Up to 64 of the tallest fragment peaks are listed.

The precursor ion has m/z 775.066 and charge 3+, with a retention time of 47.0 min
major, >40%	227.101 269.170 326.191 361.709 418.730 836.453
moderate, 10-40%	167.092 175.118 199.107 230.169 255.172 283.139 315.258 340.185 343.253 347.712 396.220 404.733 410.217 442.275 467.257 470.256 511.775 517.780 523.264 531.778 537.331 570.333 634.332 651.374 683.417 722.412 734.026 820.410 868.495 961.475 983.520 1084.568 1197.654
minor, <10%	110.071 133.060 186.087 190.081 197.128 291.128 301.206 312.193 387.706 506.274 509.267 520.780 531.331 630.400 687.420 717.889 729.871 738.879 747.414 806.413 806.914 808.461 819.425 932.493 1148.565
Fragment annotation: y1 at 175.12, y4 at 506.27, y5 at 634.33, y6 at 747.41, y8 at 932.49, y10 at 1148.57, b1 at 343.25, b2 at 537.33, b2++ at 269.17, b3 at 651.37, b3++ at 326.19, b4 at 722.41, b4++ at 361.71, b5 at 836.45, b5++ at 418.73, b6++ at 467.26, b7++ at 531.78, y4-CH4SO at 442.28, y5-CH4SO at 570.33, y6-CH4SO at 683.42, y8-CH4SO at 868.50, y9-CH4SO at 983.52, y10-CH4SO at 1084.57, y11-CH4SO at 1197.65, b5-NH3 at 819.43, b5-NH3++ at 410.22, b7-NH3++ at 523.26, a1 at 315.26, a5 at 808.46, internal NA at 186.09, internal PE-CO at 199.11, internal PE at 227.10, internal ANP at 283.14, internal PEL at 340.19, H immonium at 110.07, cleaved tag at 230.17
ID: (+229.16)-IH(+57.02)NANPELTDGQIQAM(+15.99)LR (probable)
Monoisotopic mass: 2322.1953 Da; Intensity explained: 76%; Backbone bonds with an ion: 13 of 17; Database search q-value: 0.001; Organism: Mus musculus; Neutral mass: 2322.176 Da; Order not shown by the fragments: T9-D10, G11-Q12, A15-L17

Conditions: Species: Mus musculus. Affinity purification of biotin-tagged PI3K p110δ from primary mouse CD4+ T cells, compared with control purifications from BirA-only mice, identifies the p110δ interactome. Purifications from unstimulated and TCR-stimulated cells were compared, and the interactome of naïve CD4+ T cells was compared with that of IL-2-expanded T cell blasts. Three independent experiments were TMT10plex-labelled and pooled. Conditions of this sample: material: CD4+ T cell blasts; extract: streptavidin affinity purification; mixed: p110δ-AviTag vs control pull-down, unstimulated vs TCR-stimulated. The peptides result from digestion with trypsin. Instrument: Q Exactive Plus (fragmentation by HCD).